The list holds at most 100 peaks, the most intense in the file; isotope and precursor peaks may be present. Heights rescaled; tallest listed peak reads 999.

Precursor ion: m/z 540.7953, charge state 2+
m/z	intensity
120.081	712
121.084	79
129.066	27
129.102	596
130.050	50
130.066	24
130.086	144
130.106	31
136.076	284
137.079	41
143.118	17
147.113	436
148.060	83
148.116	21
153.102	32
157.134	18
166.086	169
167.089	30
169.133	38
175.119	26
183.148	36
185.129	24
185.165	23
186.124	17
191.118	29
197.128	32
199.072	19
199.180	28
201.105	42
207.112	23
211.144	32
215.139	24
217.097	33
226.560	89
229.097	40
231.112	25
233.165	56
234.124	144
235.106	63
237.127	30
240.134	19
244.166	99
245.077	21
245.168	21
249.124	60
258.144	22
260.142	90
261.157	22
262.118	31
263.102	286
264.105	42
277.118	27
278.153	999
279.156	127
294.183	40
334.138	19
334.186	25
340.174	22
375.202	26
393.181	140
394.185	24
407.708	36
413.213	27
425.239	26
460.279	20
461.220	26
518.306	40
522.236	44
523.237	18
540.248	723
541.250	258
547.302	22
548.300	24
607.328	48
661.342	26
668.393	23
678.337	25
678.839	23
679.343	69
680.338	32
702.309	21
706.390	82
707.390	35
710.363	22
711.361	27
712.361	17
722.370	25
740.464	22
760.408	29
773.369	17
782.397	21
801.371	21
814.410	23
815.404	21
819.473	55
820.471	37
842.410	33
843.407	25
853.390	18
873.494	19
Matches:
1. NFIVNAGAFK	95%
PTMs: none; Monoisotopic mass: 1079.5764 Da; Error: -0.3 ppm; Explained intensity: 31%; Bonds covered: 5 of 9; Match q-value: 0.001; From protein: Uncharacterized protein (Ferpe_2000, H9UEV5); Protein's organism: Fervidobacterium pennivorans; Termini: one end was not made by the enzyme
Interpreted peaks: 120.081 = F immonium | 121.084 = F immonium+i | 129.102 = y1-18 | 130.086 = y1-17 | 147.113 = y1 | 148.116 = y1+i | 234.124 = a2 | 262.118 = b2 | 294.183 = y2 | 375.202 = b3 | 607.328 = y6 | 706.390 = y7 | 707.390 = y7+i | 819.473 = y8 | 820.471 = y8+i

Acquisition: The sample material stems from Fervidobacterium pennivorans DSM 9078. Digestion protease: trypsin. Note that the instrument was Orbitrap Exploris 480.